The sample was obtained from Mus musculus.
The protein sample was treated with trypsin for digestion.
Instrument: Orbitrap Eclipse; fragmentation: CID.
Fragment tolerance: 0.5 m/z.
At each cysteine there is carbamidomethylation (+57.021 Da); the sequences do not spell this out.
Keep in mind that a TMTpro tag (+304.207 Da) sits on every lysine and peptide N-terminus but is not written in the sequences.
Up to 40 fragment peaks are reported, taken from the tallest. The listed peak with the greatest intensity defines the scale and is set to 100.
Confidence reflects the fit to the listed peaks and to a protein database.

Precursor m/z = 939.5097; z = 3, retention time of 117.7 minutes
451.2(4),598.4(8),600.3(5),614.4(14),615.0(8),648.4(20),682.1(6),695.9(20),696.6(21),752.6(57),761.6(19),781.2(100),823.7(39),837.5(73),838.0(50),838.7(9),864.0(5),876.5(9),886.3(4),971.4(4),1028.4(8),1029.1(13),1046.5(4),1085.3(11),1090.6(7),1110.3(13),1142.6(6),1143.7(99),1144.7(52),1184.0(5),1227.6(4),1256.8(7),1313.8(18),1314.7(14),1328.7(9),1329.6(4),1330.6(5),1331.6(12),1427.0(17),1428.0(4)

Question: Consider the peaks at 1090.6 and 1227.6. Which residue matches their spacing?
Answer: The step is 137.0; histidine (H) has residue mass 137.1 and matches it.

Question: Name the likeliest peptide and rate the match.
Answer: VMLPGQCHYLGLPVADYFK - 99%

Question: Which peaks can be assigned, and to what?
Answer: y1 451.2, y2 598.4, y4 876.5, y6 1046.5, y7 1143.7, y8 1256.8, y9 1313.8, y10 1427.0, y12++ 864.0, y16++ 1085.3, b3 648.4, b7 1090.6, b8 1227.6, b8++ 614.4, b9++ 695.9, b10++ 752.6, b11++ 781.2, b12++ 837.5, b13++ 886.3, b15++ 971.4, b17++ 1110.3, y3 or y17+++ 761.6, y7 isotope 1144.7, y9 isotope 1314.7, y10 isotope 1428.0

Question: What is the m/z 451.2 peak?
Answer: m/z: 451.2 | Ion: y1 | Description: the last residue (K), charge 1+

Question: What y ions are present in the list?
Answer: y1, y2, y4, y6, y7, y8, y9, y10, y12 and y16.

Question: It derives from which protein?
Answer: ERI1 exoribonuclease 3 (Eri3, Q8C460), residues 252 to 270.